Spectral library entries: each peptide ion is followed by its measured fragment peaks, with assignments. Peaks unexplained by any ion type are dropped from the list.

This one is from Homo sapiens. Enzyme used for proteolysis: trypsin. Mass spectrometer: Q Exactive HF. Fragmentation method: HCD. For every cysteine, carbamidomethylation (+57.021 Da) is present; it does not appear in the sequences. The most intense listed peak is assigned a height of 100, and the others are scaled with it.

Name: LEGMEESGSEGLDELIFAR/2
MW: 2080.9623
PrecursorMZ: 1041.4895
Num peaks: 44
102.06 6 immonium E
104.05 16 immonium M
120.08 6 immonium F
161.07 18 int(GM-CO)
175.12 43 y(1)
187.07 16 int(EG)
189.07 37 int(GM)
215.14 34 a(2)
225.12 3 b(2)-H2O
229.13 4 y(2)-NH3
241.08 13 int(EE-H2O)
243.13 41 b(2)
246.16 32 y(2)
259.09 23 int(EE)
261.09 20 int(ME)
282.14 3 b(3)-H2O
300.10 19 int(EGM-H2O)
300.16 100 b(3)
318.11 23 int(EGM)
328.11 4 int(EES-H2O)
346.12 4 int(EES)
376.20 6 y(3)-NH3
390.13 12 int(MEE)
393.22 80 y(3)
403.20 11 a(4)
431.20 5 b(4)
447.16 16 int(EGME)
506.31 32 y(4)
542.23 5 b(5)-H2O
619.39 24 y(5)
748.44 42 y(6)
863.46 41 y(7)
976.54 13 y(8)
1033.57 68 y(9)
1144.59 4 y(10)-H2O
1162.61 27 y(10)
1249.64 28 y(11)
1306.67 58 y(12)
1375.68 5 y(13)-H2O
1393.70 73 y(13)
1504.72 12 y(14)-H2O
1522.74 32 y(14)
1651.78 18 y(15)
1652.79 22 y(15) iso1
Certainty: 0.99

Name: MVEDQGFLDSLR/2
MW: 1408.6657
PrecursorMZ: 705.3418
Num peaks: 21
102.06 2 immonium E
104.05 20 immonium M
120.08 59 immonium F
175.12 17 y(1)
201.12 3 int(SL)
203.12 100 a(2)
205.10 3 int(GF)
229.12 4 int(VE)
231.12 29 b(2)
244.09 5 int(DQ)
375.23 25 y(3)
490.26 10 y(4)
603.35 19 y(5)
750.41 10 y(6)
807.44 29 y(7)
918.47 8 y(8)-NH3
935.50 16 y(8)
1050.53 19 y(9)
1104.47 4 b(10)-H2O
1161.55 3 y(10)-H2O
1179.57 26 y(10)
Certainty: 0.99

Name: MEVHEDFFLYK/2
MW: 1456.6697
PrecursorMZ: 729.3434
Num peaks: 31
102.06 9 immonium E
104.05 22 immonium M
110.07 74 immonium H
120.08 65 immonium F
129.10 63 y(1)-H2O
130.09 52 y(1)-NH3
136.08 100 immonium Y
147.11 60 y(1)
233.10 51 a(2)
237.13 21 int(VH)
261.09 75 b(2)
267.11 8 int(HE)
310.18 86 y(2)
410.17 8 int(DFF)
423.26 12 y(3)
469.22 6 a(4)
497.22 7 b(4)
529.21 5 int(HEDF)
539.22 5 int(EDFF)
549.77 50 y(8)^2+
599.30 9 y(9)^2+
626.26 9 b(5)
717.40 7 y(5)
741.29 18 b(6)
832.42 23 y(6)
860.36 7 a(7)
888.36 24 b(7)
961.47 29 y(7)
1007.43 9 a(8)
1035.42 32 b(8)
1098.53 18 y(8)
Certainty: 0.99